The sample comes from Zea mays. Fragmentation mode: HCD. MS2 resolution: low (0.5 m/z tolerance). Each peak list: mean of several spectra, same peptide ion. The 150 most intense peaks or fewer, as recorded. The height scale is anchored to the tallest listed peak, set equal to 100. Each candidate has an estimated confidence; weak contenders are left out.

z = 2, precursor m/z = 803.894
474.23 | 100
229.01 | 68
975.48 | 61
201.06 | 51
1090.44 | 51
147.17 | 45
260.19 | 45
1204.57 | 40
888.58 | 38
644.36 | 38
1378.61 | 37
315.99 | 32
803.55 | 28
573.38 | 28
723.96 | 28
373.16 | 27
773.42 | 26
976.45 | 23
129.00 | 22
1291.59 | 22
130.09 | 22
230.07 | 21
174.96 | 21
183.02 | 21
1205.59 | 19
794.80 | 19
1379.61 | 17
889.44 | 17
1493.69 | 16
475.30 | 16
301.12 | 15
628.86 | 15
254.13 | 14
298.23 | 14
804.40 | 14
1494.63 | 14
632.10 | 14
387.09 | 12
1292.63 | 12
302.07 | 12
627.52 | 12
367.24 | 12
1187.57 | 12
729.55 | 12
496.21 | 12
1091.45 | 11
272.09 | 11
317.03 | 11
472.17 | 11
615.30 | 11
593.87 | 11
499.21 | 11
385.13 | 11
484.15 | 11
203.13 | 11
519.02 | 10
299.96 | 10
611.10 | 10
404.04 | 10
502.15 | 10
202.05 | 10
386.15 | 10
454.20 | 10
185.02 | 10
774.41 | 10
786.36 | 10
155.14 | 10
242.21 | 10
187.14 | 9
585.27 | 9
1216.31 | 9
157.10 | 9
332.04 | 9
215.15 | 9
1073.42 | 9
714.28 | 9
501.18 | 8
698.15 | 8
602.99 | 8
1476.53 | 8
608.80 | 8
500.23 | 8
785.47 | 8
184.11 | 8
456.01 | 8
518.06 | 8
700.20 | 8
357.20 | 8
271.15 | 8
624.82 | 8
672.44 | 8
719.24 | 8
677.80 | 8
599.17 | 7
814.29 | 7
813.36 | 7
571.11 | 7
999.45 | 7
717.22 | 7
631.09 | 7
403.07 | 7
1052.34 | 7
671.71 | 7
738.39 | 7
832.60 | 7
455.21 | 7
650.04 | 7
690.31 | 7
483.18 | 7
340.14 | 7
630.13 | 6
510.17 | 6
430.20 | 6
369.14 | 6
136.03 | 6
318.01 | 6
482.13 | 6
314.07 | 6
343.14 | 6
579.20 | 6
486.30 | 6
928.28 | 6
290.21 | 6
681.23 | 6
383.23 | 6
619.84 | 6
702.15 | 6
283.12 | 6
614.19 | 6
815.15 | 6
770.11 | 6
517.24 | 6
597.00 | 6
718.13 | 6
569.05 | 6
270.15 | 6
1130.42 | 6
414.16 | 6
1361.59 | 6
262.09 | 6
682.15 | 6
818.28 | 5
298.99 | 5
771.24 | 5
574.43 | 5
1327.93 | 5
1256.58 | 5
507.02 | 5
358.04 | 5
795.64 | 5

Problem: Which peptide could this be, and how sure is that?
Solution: IDSSNDSDEAVTLLK, 99%

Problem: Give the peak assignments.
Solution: 129.00 [y1-H2O+], 147.17 [y1+], 201.06 [a2+], 229.01 [b2+], 242.21 [y2-H2O+], 260.19 [y2+], 315.99 [b3+], 373.16 [y3+], 385.13 [b4-H2O+], 403.07 [b4+], 474.23 [y4+], 475.30 [y4+ 13C], 499.21 [b5-H2O+], 517.24 [b5+], 573.38 [y5+], 574.43 [y5+ 13C], 602.99 [y11++], 614.19 [b6-H2O+], 632.10 [b6+], 644.36 [y6+], 702.15 [b7-NH3+], 719.24 [b7+], 773.42 [y7+], 774.41 [y7+ 13C], 794.80 [prec-H2O++], 888.58 [y8+], 889.44 [y8+ 13C], 975.48 [y9+], 976.45 [y9+ 13C], 1090.44 [y10+], 1091.45 [y10+ 13C], 1187.57 [y11-NH3+], 1204.57 [y11+], 1205.59 [y11+ 13C], 1291.59 [y12+], 1292.63 [y12+ 13C], 1361.59 [y13-NH3+], 1378.61 [y13+], 1379.61 [y13+ 13C], 1493.69 [y14+], 1494.63 [y14+ 13C]